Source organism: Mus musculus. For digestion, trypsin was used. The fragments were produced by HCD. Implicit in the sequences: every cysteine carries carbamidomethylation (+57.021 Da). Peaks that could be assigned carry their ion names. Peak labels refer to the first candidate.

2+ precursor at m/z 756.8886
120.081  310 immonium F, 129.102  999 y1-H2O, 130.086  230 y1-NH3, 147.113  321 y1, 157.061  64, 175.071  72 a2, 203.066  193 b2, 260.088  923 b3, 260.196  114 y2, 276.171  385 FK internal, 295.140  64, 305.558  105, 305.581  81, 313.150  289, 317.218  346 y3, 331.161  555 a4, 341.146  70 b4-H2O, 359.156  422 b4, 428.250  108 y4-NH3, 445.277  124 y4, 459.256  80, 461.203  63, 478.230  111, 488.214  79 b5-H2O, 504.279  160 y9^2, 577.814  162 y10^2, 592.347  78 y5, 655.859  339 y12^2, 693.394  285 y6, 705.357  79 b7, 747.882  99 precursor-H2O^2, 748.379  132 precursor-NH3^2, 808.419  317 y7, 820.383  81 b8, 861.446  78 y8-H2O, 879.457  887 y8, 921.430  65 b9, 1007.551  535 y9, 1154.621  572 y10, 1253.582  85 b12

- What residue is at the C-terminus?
  Lysine, written K.

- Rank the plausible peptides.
  SDGVFKADTFQGLK
Confidence in the match: 0.99
Next best: -

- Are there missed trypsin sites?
  The sequence shows 1: after K6.

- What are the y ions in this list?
  y1, y2, y3, y4, y5, y6, y7, y8, y9, y10 and y12.

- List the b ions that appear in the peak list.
  b2, b3, b4, b7, b8, b9 and b12.